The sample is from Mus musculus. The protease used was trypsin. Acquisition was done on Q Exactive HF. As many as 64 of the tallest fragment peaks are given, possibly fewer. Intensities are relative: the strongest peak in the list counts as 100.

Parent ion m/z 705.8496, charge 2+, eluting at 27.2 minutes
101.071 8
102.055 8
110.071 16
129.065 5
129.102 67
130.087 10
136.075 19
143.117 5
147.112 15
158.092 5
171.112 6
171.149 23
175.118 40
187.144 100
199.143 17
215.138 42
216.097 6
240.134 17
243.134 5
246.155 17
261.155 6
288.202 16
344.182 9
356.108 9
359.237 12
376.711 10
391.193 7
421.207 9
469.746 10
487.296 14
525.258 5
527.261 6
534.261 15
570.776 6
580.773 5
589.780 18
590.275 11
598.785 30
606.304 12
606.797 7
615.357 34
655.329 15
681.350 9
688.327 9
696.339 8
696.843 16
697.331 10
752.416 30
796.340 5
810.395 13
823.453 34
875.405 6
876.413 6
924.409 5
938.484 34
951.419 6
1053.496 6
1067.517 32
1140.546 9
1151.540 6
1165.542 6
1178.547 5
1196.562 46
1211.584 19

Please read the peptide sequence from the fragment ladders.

The neutral mass is 1409.685 Da for the 2+ precursor at m/z 705.8496.

y ladder (C-terminus first), start = water + proton (19.018):
y1 175.118: +156.100 = R
y2 246.155: +71.037 = A
y3 359.237: +113.082 = L/I
y4 487.296: +128.059 = Q
y5 615.357: +128.061 = Q
y6 752.416: +137.059 = H
y7 823.453: +71.037 = A
y8 938.484: +115.031 = D
y9 1067.517: +129.033 = E
y10 1196.562: +129.045 = E
How far from the last y ion to MH+? 214.13 = a gap that could be L/I + T

Take a proton (1.007) as the start and read the b series from the N-terminus:
b2 215.138: +214.131 = a gap that could be L/I + T
b3 344.182: +129.044 = E
b(n) 796.340: +452.158 = residues not identified by this step
b(n) 924.409: +128.069 = Q
b(n) 1165.542: +241.133 = a gap that could be L/I + Q
The last b ion falls 227.14 short of MH+ minus water, which corresponds to a gap that could be A + R, or L/I + N, or Q + V

So far the sequence reads <214.131>EEDAHQQLAR, with masses in place of the unread parts. L = Leu or Ile.

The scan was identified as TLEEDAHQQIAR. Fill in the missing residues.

214.131 Da is TL, whose residues add up to 214.132.
Its calculated mass is 1409.690 Da, and the precursor gives 1409.685.

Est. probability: 99%
Labelled peaks:
ion	m/z
y1 +R	175.12
y2 +A	246.16
y3 +I	359.24
y4 +Q	487.30
y5 +Q	615.36
y6 +H	752.42
y6^2+	376.71
y7 +A	823.45
y8 +D	938.48
y8^2+	469.75
y9 +E	1067.52
y9^2+	534.26
y10 +E	1196.56
y10^2+	598.79
y11^2+ +L	655.33
b2 +TL	215.14
b3 +E	344.18
b7	796.34
b8 +Q	924.41
b10 +QI	1165.54
y1-NH3	158.09
y9-H2O^2+	525.26
y10-H2O	1178.55
y10-H2O^2+	589.78
y10-NH3^2+	590.28
a2	187.14
parent-H2O^2+	696.84
parent-NH3^2+	697.33
internal-LE	243.13
imm(Q)	101.07
imm(E)	102.06
imm(H)	110.07